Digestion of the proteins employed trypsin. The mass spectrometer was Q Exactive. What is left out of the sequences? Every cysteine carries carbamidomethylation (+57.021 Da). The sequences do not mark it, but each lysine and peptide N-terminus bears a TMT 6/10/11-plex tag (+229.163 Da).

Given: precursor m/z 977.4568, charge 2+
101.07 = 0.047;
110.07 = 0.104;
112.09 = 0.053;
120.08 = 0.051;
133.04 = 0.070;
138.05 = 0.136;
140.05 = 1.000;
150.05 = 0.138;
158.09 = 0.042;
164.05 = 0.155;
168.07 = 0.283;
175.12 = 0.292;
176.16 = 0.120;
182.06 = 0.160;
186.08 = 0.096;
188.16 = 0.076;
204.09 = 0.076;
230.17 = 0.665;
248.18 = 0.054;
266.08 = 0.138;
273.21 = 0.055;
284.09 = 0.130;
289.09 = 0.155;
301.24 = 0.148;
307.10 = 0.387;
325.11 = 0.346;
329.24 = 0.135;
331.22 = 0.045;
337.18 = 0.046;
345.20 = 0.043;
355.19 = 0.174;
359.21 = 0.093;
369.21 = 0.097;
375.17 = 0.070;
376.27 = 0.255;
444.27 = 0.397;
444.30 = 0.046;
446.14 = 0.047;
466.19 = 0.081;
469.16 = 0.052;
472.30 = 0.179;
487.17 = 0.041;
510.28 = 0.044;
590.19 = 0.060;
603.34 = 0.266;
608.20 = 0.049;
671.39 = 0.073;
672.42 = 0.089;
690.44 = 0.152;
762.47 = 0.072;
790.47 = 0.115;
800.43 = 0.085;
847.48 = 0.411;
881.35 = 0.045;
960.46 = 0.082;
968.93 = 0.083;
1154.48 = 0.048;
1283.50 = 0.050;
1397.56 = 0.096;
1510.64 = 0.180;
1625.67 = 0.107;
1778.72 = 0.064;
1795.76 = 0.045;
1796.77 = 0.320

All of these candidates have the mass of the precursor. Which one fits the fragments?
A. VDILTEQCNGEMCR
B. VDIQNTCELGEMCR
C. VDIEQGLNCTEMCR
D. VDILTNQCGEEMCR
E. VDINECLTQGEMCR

Choice E, VDINECLTQGEMCR. For the b and y ions, the match counts are 7 for A, 7 for B, 7 for C, 7 for D and 13 for E.

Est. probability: 0.99
Ions assigned: 101.07 Imm-Q, 112.09 Imm-R-NH3, 133.04 Imm-C(cam), 158.09 y1-NH3, 175.12 y1, 230.17 cleaved tag, 301.24 a1, 329.24 b1, 375.17 internal-CLT, 444.27 b2, 466.19 y3, 671.39 b4, 800.43 b5, 881.35 y7, 960.46 b6, 968.93 prec-NH3^2, 1154.48 y9, 1283.50 y10, 1397.56 y11, 1510.64 y12, 1625.67 y13